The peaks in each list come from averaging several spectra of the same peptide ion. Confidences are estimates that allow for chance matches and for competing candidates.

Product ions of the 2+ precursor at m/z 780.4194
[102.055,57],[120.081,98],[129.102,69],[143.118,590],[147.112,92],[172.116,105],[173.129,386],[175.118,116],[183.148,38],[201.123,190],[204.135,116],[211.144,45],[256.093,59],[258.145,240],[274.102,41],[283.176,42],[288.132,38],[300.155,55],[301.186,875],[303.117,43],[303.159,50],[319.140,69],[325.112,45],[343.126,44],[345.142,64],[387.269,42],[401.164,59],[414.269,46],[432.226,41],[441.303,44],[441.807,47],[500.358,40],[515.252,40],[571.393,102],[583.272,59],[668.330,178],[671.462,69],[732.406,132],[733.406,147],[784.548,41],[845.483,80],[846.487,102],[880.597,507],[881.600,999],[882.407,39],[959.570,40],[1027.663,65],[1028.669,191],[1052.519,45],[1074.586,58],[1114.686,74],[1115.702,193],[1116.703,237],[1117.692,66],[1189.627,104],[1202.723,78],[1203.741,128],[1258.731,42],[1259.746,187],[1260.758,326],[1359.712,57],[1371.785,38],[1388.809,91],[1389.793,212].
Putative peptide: SLGLDDLIGN[Deamidated]FLPGK, secure
Monoisotopic mass: 1558.8243 Da
Share of listed intensity explained: 31%
Bonds covered: 10 of 14
Order not fixed by the main ion series: S1-L2, I8-F11
Peak assignments: 120.081 (imm F) | 129.102 (y1-H2O) | 147.112 (y1) | 173.129 (a2) | 201.123 (b2) | 204.135 (y2) | 258.145 (b3) | 283.176 (y3-H2O) | 301.186 (y3) | 401.164 (internal GLDD) | 414.269 (y4) | 583.272 (b6-H2O) | 846.487 (y8) | 959.570 (y9) | 1074.586 (y10) | 1189.627 (y11) | 1359.712 (y13)

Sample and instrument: Species sampled: Escherichia coli. Fragmentation: HCD.